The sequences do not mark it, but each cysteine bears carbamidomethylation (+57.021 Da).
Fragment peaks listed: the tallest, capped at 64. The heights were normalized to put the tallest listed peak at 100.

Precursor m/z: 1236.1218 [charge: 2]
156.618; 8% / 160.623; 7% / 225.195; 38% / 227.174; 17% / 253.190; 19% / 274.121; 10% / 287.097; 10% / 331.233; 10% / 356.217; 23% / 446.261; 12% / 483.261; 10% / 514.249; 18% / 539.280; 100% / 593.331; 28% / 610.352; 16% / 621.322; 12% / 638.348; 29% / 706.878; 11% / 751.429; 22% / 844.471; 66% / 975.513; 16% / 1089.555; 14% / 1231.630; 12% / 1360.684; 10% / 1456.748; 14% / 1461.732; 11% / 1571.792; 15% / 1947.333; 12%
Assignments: 331.233: y(3), 446.261: y(4), 844.471: y(8), 975.513: y(9), 1089.555: y(10), 1231.630: y(12), 1360.684: y(13), 253.190: b(2), 539.280: b(5), 638.348: b(6), 751.429: b(7), 621.322: b(6)-NH3, 225.195: a(2), 610.352: a(6), 274.121: internal-LC, 287.097: internal-DNG, 514.249: internal-PSTLD
Candidate: [Delta:H(2)C(2)]-LIDNGVLCVTEAANMPSTLDAIK
Match confidence: fairly high
Also possible: nothing close
Mods: an acetaldehyde adduct on the N-terminus
Calculated mass: 2470.2447 Da
Precursor mass error: -6.4 ppm
Explained intensity: 73%
Bond coverage: 11 of 22
Precursor neutral mass: 2470.229 Da
Order not fixed by the main ion series: L1-I2, D3-G5, C8-T10, P16-L19, A21-K23

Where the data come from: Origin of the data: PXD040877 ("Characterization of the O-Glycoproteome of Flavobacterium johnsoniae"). The biological material was derived from Flavobacterium johnsoniae UW101. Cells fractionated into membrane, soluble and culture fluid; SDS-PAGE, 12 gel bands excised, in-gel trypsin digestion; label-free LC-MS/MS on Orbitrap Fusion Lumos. Conditions of this sample: strain: UW101; material: soluble fraction; extract: SDS-PAGE gel bands, trypsin digest. The sample was digested using trypsin. Source instrument: Orbitrap Fusion Lumos.